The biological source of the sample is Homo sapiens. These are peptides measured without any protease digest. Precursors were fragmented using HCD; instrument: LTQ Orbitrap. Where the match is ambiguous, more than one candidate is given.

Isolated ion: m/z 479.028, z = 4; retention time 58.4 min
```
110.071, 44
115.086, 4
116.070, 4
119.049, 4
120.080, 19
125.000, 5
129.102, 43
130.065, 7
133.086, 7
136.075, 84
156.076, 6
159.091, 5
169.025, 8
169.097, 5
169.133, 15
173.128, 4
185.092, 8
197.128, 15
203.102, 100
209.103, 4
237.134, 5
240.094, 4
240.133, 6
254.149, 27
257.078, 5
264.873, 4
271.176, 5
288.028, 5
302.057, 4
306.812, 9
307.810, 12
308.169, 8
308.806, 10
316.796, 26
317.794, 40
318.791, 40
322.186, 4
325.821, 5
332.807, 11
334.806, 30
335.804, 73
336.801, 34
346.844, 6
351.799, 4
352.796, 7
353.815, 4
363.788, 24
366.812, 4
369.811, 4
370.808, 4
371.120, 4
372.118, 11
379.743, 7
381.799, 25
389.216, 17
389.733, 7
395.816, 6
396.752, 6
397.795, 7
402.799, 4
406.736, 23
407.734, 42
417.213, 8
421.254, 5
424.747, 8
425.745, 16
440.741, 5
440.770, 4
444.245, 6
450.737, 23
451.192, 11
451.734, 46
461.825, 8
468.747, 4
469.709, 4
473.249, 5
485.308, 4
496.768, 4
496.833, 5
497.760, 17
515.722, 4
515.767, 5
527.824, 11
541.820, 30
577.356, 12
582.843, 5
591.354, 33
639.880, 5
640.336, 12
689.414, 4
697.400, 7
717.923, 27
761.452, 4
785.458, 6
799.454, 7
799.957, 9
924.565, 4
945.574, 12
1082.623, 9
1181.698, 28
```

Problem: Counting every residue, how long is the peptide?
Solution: It contains 17 residues.

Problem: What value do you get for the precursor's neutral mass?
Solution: Neutral mass: 1912.083 Da; formula: (m/z − 1.00728) × 4.

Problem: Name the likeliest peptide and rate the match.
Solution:
1. KEKVYIIAHVPVGYLPS	confident

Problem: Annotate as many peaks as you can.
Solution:
* 110.071 = immonium H
* 136.075 = immonium Y
* 185.092 = y_2-H2O+
* 203.102 = y_2+
* 240.133 = b_2-H2O+
* 254.149 = internal PVG
* 308.169 = internal AHV
* 322.186 = internal IAH
* 417.213 = internal PVGY
* 421.254 = internal IAHV
* 485.308 = b_4+
* 541.820 = b_9++
* 582.843 = b_10-NH3++
* 591.354 = b_10++
* 639.880 = b_11++
* 689.414 = b_12++
* 717.923 = b_13++
* 761.452 = b_6+
* 799.454 = b_14++
* 799.957 = b_14++ M+1
* 945.574 = b_8+
* 1082.623 = b_9+
* 1181.698 = b_10+

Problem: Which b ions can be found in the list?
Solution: b4, b6, b8, b9, b10, b11, b12, b13 and b14.